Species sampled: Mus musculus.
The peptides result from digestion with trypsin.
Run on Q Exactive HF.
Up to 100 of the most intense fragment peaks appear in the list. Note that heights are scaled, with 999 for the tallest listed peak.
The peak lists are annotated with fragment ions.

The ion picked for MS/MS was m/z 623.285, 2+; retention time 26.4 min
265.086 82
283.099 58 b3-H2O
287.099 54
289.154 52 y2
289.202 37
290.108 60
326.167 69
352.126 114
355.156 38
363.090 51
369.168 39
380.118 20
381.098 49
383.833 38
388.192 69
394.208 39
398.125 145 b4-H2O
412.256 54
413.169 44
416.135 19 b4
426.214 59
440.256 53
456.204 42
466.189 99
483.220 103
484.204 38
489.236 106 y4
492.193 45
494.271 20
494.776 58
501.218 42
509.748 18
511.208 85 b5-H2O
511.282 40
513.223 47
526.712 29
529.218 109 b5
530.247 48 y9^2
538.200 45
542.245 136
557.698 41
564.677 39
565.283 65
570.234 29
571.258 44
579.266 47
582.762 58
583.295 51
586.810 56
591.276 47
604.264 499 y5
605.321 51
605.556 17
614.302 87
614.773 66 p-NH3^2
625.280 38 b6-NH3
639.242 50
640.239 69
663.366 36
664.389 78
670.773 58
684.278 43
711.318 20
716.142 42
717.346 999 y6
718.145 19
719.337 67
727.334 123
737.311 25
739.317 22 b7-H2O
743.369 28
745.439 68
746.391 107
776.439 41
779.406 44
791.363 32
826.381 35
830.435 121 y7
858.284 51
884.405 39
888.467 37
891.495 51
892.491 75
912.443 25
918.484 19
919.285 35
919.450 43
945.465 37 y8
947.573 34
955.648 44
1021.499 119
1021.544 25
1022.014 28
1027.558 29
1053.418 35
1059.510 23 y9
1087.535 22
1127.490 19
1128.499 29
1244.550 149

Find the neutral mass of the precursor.
1244.555 Da, where the mass equals 2 times (m/z − 1.00728).

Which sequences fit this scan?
{"EGNDILDEANR": "secure, 99%"}

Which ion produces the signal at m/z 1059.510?
Ion y9 is the peak at m/z 1059.510: the last 9 residues (NDILDEANR), charge 1+.

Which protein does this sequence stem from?
Laminin subunit alpha-2 (Lama2, Q60675), residues 1830 to 1840.

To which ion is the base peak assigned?
m/z 717.346 is assigned as y6, that is, the last 6 residues (LDEANR), charge 1+.